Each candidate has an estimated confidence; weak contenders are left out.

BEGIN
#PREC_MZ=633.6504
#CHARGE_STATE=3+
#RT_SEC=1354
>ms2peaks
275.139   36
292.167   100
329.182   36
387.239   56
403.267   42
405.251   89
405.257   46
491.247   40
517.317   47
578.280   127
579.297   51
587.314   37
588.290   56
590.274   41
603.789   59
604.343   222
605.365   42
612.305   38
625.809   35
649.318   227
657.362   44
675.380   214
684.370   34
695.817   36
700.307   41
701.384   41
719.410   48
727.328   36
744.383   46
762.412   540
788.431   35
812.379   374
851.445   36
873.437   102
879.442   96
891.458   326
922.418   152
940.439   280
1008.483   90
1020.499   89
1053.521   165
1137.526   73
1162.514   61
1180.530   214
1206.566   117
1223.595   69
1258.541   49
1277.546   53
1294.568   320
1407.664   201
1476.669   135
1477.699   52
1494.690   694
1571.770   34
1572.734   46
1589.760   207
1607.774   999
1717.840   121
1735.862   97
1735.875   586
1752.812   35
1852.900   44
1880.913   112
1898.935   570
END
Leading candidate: YKISLNC(cam)EESASNKQK
Match confidence: very strong
Intensity explained: 65%; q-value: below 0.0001; Observed mass: 1897.929 Da; Order not shown by the fragments: S12-N13, K14-Q15
Matched peaks:
275.14,b2-NH3
292.17,b2
387.24,b3-H2O
403.27,y3
405.25,b3
579.30,y15+++
587.31,y5-NH3
604.34,y5
605.37,b5
675.38,y6
695.82,y12-NH3++
719.41,b6
762.41,y7
851.45,a7
873.44,y8-H2O
879.44,b7
891.46,y8
1008.48,b8
1020.50,y9
1137.53,b9
1162.51,y10-H2O
1180.53,y10
1277.55,y11-NH3
1294.57,y11
1407.66,y12
1476.67,y13-H2O
1494.69,y13
1589.76,y14-H2O
1607.77,y14
1735.86,y15
1752.81,b15
1898.94,parent

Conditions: Taxon: Chryseobacterium nematophagum. Experimental condition: material: culture supernatant (secreted proteins); genotype: wild type; time: overnight culture; extract: TCA precipitation. The enzyme used for digestion was trypsin. Instrument = timsTOF HT.